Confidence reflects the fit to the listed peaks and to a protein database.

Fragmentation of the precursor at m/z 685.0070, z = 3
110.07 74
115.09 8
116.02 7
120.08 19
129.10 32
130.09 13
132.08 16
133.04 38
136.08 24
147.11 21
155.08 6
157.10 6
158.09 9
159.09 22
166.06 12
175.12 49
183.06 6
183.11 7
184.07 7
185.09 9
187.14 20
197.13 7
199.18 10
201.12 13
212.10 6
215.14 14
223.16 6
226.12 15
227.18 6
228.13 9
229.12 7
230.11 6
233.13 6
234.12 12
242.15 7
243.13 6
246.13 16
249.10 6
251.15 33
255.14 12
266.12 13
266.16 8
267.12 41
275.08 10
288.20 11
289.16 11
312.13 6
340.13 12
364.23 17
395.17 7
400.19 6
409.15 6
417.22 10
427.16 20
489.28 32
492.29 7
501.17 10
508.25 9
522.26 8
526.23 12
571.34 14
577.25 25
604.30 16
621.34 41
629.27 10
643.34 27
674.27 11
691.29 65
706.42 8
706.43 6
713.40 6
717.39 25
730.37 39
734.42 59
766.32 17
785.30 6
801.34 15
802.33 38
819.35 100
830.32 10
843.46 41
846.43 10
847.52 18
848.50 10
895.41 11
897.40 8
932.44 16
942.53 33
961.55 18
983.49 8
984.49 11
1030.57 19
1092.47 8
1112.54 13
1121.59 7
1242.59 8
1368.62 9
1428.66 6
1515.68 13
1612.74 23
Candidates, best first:
1. IIHQELLNC[Carbamidomethyl]IQNC[Carbamidomethyl]QNR [0.99]
Molecular formula: C84H141N29O27S2
Theoretical neutral mass: 2051.9993 Da
Error: -0.1 ppm
Bonds covered: 13 of 15
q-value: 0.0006
Protein: SFRICE_000562 (LOC118266681, A0A2H1WGY5)
Residues: 28-43
Species: Spodoptera frugiperda
Measured neutral mass: 2051.999 Da
Peak annotations: imm H 110.07; imm C(cam) 133.04; y1-17 158.09; y1 175.12; a2 199.18; EL-28 internal 215.14; IH-28 internal 223.16; b2 227.18; LN internal 228.13; IQ internal 242.15; EL internal 243.13; IH internal 251.15; HQ internal 266.12; NC[Carbamidomethyl] internal 275.08; y2 289.16; b3 364.23; HQE internal 395.17; y3-17 400.19; y3 417.22; b4 492.29; IHQE internal 508.25; y4 577.25; b5-17 604.30; b5 621.34; y5-17 674.27; y5 691.29; a6 706.42; b6-17 717.39; b12-17^2 730.37; b6 734.42; y6-17 802.33; y6 819.35; y7 932.44; b8 961.55; y8 1092.47; b9 1121.59

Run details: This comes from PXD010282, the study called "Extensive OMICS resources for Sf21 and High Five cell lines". Species in the dataset: Spodoptera frugiperda and Trichoplusia ni. Sample details: strain: Sf21; material: cells; extract: tryptic peptides, high pH reversed-phase prefractionated; method: MaxQuant Andromeda peak list, HCD FTMS. Protein digestion was performed with trypsin. Processing: isotope clusters collapsed and converted to charge 1; other peaks left as measured.